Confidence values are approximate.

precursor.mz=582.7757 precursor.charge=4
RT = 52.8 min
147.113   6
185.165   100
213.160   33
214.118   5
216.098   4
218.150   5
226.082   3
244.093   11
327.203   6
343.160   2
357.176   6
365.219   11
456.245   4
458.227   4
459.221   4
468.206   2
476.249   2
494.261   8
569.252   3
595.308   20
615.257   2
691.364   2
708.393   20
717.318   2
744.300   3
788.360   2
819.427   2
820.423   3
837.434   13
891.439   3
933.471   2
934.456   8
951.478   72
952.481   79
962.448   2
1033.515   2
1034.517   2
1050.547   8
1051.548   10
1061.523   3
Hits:
  N[+0.9840]HYQAEVFSVNFAESEEAKK, 0.30
  NHYQ[+0.9840]AEVFSVNFAESEEAKK, 0.20
  another sequence or form, 0.50
The fragments leave the site open.
Measured neutral mass: 2327.074 Da
Explained peaks (first sequence):
m/z 147.113: y1+
m/z 691.364: y6+
m/z 891.439: y8+
m/z 615.257: b5+
m/z 744.300: b6+

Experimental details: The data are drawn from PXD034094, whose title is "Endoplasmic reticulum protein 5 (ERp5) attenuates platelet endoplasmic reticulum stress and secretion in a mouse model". Biological source: Mus musculus. The protein sample was treated with trypsin for digestion. Fragmentation by HCD; spectra measured on Q Exactive HF.